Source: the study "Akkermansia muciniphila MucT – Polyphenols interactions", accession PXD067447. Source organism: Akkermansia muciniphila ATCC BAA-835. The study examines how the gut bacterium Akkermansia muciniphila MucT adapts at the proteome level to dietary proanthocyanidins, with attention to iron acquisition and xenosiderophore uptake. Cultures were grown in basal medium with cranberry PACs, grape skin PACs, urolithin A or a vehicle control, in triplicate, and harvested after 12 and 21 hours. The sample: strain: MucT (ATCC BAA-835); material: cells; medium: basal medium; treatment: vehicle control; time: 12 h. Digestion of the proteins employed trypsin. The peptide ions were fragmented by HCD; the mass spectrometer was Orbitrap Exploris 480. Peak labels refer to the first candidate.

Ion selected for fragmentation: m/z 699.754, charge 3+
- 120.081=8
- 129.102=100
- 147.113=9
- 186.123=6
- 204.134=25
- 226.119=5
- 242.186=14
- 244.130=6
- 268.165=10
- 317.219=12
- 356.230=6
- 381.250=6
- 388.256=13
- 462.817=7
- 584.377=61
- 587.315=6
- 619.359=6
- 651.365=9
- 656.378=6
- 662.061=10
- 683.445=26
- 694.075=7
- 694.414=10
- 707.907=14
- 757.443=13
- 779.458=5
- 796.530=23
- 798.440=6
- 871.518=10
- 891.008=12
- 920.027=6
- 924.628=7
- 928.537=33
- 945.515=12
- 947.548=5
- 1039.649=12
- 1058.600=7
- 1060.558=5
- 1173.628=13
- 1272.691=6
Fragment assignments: 147.113 (y(1) +K) | 204.134 (y(2) +G) | 317.219 (y(3) +L) | 388.256 (y(4) +A) | 584.377 (y(6) +PV) | 683.445 (y(7) +V) | 796.530 (y(8) +L) | 924.628 (y(9) +K) | 462.817 (y(9)++) | 1039.649 (y(10) +D) | 871.518 (y(17)++) | 928.537 (y(18)++ +N) | 619.359 (y(18)+++) | 662.061 (y(19)+++ +K) | 242.186 (b(2) +LK) | 356.230 (b(3) +N) | 656.378 (b(6) +GKD) | 798.440 (b(8) +AA) | 945.515 (b(9) +F) | 1058.600 (b(10) +L) | 1173.628 (b(11) +D) | 587.315 (b(11)++) | 651.365 (b(12)++ +K) | 707.907 (b(13)++ +L) | 757.443 (b(14)++ +V) | 129.102 (y(1)-H2O) | 186.123 (y(2)-H2O) | 920.027 (y(18)-NH3++) | 694.075 (precursor-NH3+++) | 244.130 (internal-KD) | 268.165 (internal-PVA) | 381.250 (internal-PVAL) | 120.081 (immonium F) | 694.414 (precursor-NH3+++ 13C)
Putative peptide: LKNGKDAAFLDKLVPVALGK
Reliability: 0.99
PTMs: none; Theoretical neutral mass: 2096.2358 Da; Explained intensity: 93%; Cleavages seen: 15 of 19; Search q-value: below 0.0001; Protein: Trypsin-like protein serine protease typically periplasmic contain C-terminal PDZ domain-like protein (Amuc_0670, B2UPX2); Position in protein: 137-156; Organism: Akkermansia muciniphila; Precursor neutral mass: 2096.240 Da; Order not fixed by the main ion series: G4-D6, P15-V16